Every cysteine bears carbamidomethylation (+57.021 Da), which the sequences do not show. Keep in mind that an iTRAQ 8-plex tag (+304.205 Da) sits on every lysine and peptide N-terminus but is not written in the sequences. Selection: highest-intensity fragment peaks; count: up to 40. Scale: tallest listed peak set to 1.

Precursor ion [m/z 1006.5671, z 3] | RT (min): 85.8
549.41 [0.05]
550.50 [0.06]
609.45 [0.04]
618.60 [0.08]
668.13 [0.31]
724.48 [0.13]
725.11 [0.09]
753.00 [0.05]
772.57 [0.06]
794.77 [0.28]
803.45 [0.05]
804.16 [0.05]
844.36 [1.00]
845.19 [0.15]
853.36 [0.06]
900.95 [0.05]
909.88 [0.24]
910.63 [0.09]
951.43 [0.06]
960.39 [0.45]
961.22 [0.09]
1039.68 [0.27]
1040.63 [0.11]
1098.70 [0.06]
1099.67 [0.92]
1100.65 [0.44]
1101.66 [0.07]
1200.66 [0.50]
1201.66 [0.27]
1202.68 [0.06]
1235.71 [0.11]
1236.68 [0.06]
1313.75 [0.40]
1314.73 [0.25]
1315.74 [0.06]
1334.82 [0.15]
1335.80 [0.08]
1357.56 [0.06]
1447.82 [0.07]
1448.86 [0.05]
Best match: VTEYLEPVVLGTVITPTEYTGK
How sure: very likely, 90%
Mods: only the fixed ones | Elemental formula: C125[13C]14H225N29[15N]2O42 | Calculated monoisotopic mass: 3016.6834 Da | Cleavages seen: 11 of 21 | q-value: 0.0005 | Protein: Similar to expressed sequence AA407526 isoform a (Predicted) (Guf1, A6JD91) | Position in protein: 456-477 | Neutral mass: 3016.679 Da
Annotated peaks:
- y7^2+, 550.50
- y3, 609.45
- b9^2+, 668.13
- b10^2+, 724.48
- b11^2+, 753.00
- y4, 772.57
- b12-18^2+, 794.77
- b12^2+, 803.45
- b13-18^2+, 844.36
- b14^2+, 909.88
- b15^2+, 960.39
- b6, 1039.68
- b6 isotope, 1040.63
- y7, 1099.67
- y7 isotope, 1100.65
- y8, 1200.66
- y8 isotope, 1201.66
- b8, 1235.71
- b8 isotope, 1236.68
- y9, 1313.75
- y9 isotope, 1314.73
- b9, 1334.82
- b9 isotope, 1335.80
- b10, 1447.82
- b10 isotope, 1448.86

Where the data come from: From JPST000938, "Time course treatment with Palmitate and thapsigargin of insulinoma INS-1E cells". The sample derives from Rattus rattus. Experimental condition: material: INS-1E insulinoma cells; strain: INS-1E. The peptides come from proteins digested with trypsin. Which instrument and fragmentation? LTQ Orbitrap Velos and CID. Fragments were measured at unit resolution, so match them within 0.5 m/z.